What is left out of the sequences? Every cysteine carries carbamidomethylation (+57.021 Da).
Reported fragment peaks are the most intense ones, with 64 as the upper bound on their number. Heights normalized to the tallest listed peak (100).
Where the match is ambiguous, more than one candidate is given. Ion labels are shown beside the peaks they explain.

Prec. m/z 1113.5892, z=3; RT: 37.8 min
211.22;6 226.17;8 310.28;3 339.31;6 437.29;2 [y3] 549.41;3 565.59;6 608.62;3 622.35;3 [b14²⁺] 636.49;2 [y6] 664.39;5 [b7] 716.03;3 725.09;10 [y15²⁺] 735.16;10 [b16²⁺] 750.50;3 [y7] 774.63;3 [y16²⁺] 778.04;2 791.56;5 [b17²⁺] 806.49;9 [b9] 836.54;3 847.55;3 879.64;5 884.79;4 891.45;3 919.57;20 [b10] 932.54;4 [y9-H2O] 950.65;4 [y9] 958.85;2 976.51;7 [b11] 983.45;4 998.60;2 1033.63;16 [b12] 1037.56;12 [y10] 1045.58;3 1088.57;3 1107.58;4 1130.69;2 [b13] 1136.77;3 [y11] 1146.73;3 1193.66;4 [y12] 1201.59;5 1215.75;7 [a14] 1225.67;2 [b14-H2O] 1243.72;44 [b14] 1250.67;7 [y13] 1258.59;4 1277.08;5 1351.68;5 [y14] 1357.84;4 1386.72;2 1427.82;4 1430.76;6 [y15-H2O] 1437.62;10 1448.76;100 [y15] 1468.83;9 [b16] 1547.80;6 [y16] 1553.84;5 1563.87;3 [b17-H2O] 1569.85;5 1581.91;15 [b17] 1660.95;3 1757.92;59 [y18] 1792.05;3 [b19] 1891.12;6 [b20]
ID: TGGPDHVAAIGGPLPQIPLVPTGGVSAENAGAYVR
How sure: firm, 99%
Elemental formula: C148H236N42O46 | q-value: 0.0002

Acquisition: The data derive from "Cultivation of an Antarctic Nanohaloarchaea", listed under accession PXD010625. Digestion was done with trypsin. The experiment used Orbitrap Fusion Lumos as its mass spectrometer. Fragment masses are of low resolution, good to about 0.5 m/z.